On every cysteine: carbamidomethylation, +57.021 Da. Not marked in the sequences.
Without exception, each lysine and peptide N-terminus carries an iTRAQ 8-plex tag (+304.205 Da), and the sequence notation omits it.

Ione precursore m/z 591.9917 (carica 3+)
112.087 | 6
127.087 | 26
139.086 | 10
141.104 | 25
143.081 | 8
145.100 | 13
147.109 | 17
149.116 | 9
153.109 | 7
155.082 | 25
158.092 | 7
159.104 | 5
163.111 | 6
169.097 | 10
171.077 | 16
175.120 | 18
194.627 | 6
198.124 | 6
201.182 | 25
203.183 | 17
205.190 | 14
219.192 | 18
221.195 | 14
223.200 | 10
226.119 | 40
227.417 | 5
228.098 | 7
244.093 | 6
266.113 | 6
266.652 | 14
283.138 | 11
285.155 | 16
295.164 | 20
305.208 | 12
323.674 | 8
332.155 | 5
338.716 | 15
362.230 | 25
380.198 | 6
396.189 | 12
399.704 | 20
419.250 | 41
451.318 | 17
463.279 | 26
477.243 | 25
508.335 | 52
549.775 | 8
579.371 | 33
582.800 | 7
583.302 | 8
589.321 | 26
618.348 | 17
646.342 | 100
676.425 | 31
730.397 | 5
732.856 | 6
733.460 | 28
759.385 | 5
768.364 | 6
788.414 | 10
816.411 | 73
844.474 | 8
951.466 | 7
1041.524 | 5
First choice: GGP(ox)GGP(ox)GPQGPAGK, probability 75% / none of these, probability 25%
Neutral mass: 1772.953 Da
Identified fragments: {"451.318": "y1", "508.335": "y2", "579.371": "y3", "676.425": "y4", "338.716": "y4²⁺", "733.460": "y5", "362.230": "b1", "419.250": "b2", "589.321": "b4", "646.342": "b5", "759.385": "b6", "816.411": "b7", "1041.524": "b9", "844.474": "y6-NH3", "618.348": "a5", "788.414": "a7", "127.087": "int GP-CO", "143.081": "int GP(ox)-CO", "155.082": "int GP", "169.097": "int PA", "171.077": "int GP(ox)", "198.124": "int PQ-CO", "226.119": "int PQ", "228.098": "int GP(ox)G", "283.138": "int GPQ", "305.208": "tag ion"}

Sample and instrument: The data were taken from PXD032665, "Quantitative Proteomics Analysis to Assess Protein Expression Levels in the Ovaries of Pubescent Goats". Source organism: Capra hircus. Experimental condition: strain: Anhui white goat; material: ovary; itraq mix: prepubertal and pubertal ovaries. Enzymatic digestion was performed using trypsin. Instrument | Q Exactive HF.